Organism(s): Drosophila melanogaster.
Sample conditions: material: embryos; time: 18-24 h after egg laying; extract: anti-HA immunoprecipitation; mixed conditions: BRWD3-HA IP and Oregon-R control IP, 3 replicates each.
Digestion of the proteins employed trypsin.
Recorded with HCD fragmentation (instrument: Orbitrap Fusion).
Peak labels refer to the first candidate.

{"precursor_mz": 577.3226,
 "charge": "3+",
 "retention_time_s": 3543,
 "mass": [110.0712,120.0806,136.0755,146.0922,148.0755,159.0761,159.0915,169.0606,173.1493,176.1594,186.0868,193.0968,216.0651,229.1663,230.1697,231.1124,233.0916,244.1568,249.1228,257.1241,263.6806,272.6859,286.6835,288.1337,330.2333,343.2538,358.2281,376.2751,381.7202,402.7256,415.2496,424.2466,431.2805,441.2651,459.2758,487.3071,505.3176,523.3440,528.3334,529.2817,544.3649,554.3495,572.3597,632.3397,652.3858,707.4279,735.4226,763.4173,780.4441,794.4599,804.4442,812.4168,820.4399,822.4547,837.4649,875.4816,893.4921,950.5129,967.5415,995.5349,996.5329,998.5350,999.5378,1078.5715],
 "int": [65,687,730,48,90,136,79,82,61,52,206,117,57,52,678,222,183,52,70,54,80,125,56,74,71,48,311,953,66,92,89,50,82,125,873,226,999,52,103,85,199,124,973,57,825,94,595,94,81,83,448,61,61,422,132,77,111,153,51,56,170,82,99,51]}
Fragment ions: immonium F (120.0806); immonium Y (136.0755); int(SA) (159.0761); int(GQ) (186.0868); tag ion (230.1697); y2-H2O 2+ (244.1568); int(AGQ) (257.1241); a1 (330.2333); b1 (358.2281); y1 (376.2751); y4-H2O 2+ (381.7202); a2 (431.2805); b2-H2O (441.2651); b2 (459.2758); y2-H2O (487.3071); y2 (505.3176); a3 (544.3649); b3-H2O (554.3495); b3 (572.3597); y3 (652.3858); a4 (707.4279); b4 (735.4226); y4-NH3 (763.4173); y4 (780.4441); a5 (794.4599); b5-H2O (804.4442); y5-NH3 (820.4399); b5 (822.4547); y5 (837.4649); b6-H2O (875.4816); b6 (893.4921); b7 (950.5129); y7 (995.5349); b8 (1078.5715)
First choice: [+229.1629]-QTIYSAGQFEK[+229.1629] - secure, 99%
Chemical formula: C73[13C]8H126N16[15N]2O23
Calculated monoisotopic mass: 1728.9452 Da
Precursor error: +0.4 ppm
Matched intensity: 81%
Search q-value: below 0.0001
Order taken from the database: none